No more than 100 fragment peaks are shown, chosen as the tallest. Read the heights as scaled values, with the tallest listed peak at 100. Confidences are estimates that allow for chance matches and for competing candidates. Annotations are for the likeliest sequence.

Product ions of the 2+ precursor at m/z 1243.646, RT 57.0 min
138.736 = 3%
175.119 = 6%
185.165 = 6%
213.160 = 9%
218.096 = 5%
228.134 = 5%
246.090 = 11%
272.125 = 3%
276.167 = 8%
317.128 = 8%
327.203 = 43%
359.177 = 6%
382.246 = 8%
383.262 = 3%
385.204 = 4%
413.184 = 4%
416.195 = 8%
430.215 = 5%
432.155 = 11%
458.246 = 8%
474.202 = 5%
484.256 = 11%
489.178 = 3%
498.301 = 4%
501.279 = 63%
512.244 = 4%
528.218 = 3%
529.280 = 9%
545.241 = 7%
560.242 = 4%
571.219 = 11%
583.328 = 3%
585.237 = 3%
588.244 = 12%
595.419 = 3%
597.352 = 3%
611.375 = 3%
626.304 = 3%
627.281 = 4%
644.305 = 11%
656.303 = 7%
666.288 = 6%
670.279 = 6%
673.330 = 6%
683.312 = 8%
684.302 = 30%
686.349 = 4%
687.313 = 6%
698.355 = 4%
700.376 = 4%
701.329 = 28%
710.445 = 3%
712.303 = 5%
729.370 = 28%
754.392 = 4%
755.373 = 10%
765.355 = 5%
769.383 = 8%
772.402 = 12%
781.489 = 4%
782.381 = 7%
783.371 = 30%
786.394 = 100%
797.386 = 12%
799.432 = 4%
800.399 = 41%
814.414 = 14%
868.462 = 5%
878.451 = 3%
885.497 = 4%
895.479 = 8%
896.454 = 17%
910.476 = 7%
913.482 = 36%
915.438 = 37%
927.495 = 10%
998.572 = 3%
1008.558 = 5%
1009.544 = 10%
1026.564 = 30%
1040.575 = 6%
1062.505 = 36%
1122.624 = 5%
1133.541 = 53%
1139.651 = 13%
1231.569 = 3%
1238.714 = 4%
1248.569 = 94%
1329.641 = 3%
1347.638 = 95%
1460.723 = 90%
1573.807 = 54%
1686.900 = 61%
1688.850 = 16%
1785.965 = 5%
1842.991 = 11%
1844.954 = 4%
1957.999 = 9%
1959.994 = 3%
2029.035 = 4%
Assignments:
y1: 175.119
y2: 276.167
y4: 501.279
y6: 729.370
y7: 786.394
y8: 915.438
y9: 1062.505
y10: 1133.541
y11: 1248.569
y12: 1347.638
y13: 1460.723
y14: 1573.807
y15: 1686.900
y16: 1785.965
y17: 1842.991
y18: 1957.999
y19: 2029.035
b2: 213.160
b3: 327.203
b4: 458.246
b5: 529.280
b6: 644.305
b7: 701.329
b8: 800.399
b9: 913.482
b10: 1026.564
b11: 1139.651
b12: 1238.714
y4-NH3: 484.256
b6-NH3: 627.281
b7-H2O: 683.312
b7-NH3: 684.302
b8-H2O: 782.381
b8-NH3: 783.371
b9-H2O: 895.479
b9-NH3: 896.454
b10-H2O: 1008.558
b10-NH3: 1009.544
b11-NH3: 1122.624
a2: 185.165
a7: 673.330
a8: 772.402
a10: 998.572
int. NM-CO: 218.096
int. LN: 228.134
int. NM: 246.090
int. DGV: 272.125
int. NMA: 317.128
int. LNM: 359.177
int. LNMA: 430.215
int. NMAD: 432.155
Hits:
1. VLNMADGVLLLVDAFEGPMPQTR (0.99)
Elemental formula: C110H180N28O33S2
Monoisotopic mass: 2485.2709 Da
Cleavages seen: 19 of 22
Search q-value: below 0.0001
Source protein: Large ribosomal subunit assembly factor BipA (bipA, F0RG99)
Neutral mass: 2485.277 Da
Residues the ladder does not order: V1-L2, P18-M19, P20-Q21

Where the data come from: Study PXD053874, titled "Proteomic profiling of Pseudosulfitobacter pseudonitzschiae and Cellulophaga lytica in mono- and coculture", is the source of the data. The study's record names Cellulophaga lytica and Pseudosulfitobacter pseudonitzschiae. Digestion was done with trypsin. Instrument and fragmentation method: Orbitrap Exploris 480, HCD.